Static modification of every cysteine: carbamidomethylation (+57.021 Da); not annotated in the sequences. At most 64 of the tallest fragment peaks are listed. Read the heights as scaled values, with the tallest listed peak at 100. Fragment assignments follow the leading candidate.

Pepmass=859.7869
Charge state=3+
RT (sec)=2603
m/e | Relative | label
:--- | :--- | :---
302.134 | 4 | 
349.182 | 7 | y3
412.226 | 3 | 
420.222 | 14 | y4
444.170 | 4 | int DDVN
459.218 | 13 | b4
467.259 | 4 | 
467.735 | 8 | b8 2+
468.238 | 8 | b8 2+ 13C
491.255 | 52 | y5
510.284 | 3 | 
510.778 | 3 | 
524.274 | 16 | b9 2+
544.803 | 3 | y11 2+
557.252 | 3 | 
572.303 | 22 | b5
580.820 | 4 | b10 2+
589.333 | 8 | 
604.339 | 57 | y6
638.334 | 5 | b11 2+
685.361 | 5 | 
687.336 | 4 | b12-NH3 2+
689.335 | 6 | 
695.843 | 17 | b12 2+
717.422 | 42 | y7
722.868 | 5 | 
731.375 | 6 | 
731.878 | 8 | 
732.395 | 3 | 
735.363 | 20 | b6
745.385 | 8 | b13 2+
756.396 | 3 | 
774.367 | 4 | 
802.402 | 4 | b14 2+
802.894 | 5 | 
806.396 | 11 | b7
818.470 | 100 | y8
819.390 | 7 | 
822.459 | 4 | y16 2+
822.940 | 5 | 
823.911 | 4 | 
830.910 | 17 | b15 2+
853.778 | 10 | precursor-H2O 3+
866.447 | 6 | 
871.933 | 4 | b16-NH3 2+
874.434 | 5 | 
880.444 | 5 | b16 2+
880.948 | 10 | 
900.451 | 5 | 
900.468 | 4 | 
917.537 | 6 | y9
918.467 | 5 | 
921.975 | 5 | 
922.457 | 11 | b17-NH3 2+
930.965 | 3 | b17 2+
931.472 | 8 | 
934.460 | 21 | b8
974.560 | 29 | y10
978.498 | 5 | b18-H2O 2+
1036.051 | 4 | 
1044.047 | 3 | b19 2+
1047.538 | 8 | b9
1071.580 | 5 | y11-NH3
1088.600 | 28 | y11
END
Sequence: SNKEIYAQLIDDVNGVTILAASSR (confidence 50%); else SNKEIYAQLIDDVNGVTLLAASSR (confidence 25%); else SNKEIYAQIIDDVNGVTILAASSR (confidence 25%)
The sequence fits with Ile and with Leu.
Neutral mass: 2576.339 Da

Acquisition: Organism of origin: Flavobacterium sp. F52. Sample details: material: whole cells; medium: minimal A medium with glucose. Protease used: trypsin. Spectrometer: Orbitrap Fusion.